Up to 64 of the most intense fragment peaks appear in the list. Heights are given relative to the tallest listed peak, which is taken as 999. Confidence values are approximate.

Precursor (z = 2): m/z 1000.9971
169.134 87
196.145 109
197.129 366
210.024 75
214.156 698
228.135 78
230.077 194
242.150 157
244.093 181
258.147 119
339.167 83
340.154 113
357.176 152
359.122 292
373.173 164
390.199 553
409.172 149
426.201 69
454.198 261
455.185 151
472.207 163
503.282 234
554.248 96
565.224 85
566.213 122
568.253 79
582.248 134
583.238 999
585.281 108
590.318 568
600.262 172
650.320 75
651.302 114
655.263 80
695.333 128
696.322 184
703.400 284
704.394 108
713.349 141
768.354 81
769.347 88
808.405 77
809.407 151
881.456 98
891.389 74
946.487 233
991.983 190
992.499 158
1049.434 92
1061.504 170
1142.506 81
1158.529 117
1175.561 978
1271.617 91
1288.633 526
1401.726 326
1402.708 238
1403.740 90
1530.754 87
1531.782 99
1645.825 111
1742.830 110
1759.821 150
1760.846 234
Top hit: QIDNELINDNELSINEK - 0.99
Mods: none
Formula: C83H137N23O34
Calculated mass: 1999.9698 Da
Share of listed intensity explained: 73%
Precursor neutral mass: 1999.980 Da
Residues the ladder does not order: Q1-I2, N10-E11, N15-K17
Peaks accounted for:
ion	m/z
y3	390.20
y4	503.28
y5	590.32
y6	703.40
y8	946.49
y9	1061.50
y10	1175.56
y11	1288.63
y12	1401.73
y13	1530.75
y15	1759.82
b2	242.15
b3	357.18
b5	600.26
b6	713.35
y2-H2O	258.15
y3-NH3	373.17
y10-NH3	1158.53
y11-NH3	1271.62
y15-NH3	1742.83
b3-H2O	339.17
b3-NH3	340.15
b4-NH3	454.20
b5-H2O	582.25
b5-NH3	583.24
b6-H2O	695.33
b6-NH3	696.32
b7-NH3	809.41
a2	214.16
p-H2O^2	991.98
IN internal	228.14
DN internal	230.08
NE internal	244.09
DNE internal	359.12
IDNE internal	472.21

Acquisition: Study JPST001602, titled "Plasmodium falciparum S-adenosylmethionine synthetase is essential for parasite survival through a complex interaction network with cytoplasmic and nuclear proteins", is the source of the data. The sample: organism: Plasmodium falciparum; strain: NF54; extract: streptavidin pull-down of biotinylated proteins; method: nanoLC-MS/MS Orbitrap Exploris 480 DDA positive mode. Digestion was done with trypsin. For these spectra the fragmentation method was HCD.